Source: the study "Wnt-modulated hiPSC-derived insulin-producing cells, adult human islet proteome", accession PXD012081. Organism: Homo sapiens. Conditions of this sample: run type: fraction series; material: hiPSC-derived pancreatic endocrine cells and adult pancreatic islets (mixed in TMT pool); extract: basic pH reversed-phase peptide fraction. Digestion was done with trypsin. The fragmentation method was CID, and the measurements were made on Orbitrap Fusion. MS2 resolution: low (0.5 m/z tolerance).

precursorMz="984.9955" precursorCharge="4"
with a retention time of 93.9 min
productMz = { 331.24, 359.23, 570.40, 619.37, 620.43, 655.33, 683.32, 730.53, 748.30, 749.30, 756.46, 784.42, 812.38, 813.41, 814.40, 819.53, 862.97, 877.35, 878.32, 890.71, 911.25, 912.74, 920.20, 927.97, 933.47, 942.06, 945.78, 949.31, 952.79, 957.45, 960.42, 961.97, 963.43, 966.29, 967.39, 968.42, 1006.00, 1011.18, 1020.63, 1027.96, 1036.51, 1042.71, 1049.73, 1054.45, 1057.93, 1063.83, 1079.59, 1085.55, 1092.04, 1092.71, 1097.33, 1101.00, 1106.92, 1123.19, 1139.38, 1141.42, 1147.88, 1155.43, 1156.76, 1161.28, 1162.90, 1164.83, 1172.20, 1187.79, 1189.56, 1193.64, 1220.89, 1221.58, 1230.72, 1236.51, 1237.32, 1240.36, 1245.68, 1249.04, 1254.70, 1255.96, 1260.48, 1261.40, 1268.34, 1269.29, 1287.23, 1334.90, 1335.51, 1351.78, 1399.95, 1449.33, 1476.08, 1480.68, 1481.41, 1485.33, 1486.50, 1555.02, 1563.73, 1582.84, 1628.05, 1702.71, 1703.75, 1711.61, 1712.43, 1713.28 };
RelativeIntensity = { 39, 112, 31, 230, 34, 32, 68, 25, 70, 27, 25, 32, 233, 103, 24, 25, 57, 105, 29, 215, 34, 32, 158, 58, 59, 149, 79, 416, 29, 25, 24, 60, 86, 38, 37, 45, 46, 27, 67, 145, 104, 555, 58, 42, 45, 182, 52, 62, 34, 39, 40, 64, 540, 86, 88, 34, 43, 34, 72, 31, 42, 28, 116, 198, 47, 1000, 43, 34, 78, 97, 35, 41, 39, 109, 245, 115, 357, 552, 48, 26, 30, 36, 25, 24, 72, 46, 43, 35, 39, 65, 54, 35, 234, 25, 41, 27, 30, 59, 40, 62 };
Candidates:
1. [TMT6plex]-EPNLEPMVEK[TMT6plex]QESENSC[Carbamidomethyl]NK[TMT6plex]EEEPVFTR, secure, 99%
Modifications: a TMT 6/10/11-plex tag on the N-terminus, a TMT 6/10/11-plex tag on K10, carbamidomethylation on C17 and a TMT 6/10/11-plex tag on K19; Molecular formula: C159[13C]12H273N40[15N]3O58S2; Monoisotopic mass: 3935.9490 Da; Precursor mass error: +1.0 ppm; Share of listed intensity explained: 49%; Organism: Homo sapiens; Stretches of unproven order: P2-N3, P6-M7, V8-E9, K10-E12, S13-E14, N15-C17, N18-E20, P23-V24, F25-R27
Ion assignments: 331.24 a1, 359.23 b1, 619.37 y5, 620.43 y5 M+1, 683.32 b4, 748.30 y6, 749.30 y6 M+1, 812.38 b5, 877.35 y7, 878.32 y7 M+1, 890.71 y18 3+, 920.20 y13 2+, 942.06 b12 2+, 1027.96 y15 2+, 1042.71 y22 3+, 1063.83 b21 3+, 1106.92 b15 2+ or b22 3+, 1123.19 y24 3+, 1139.38 b8 or b23 3+, 1172.20 b24 3+, 1187.79 y26-H2O 3+, 1193.64 y26 3+, 1230.72 b17 2+, 1449.33 y20 2+, 1563.73 y22 2+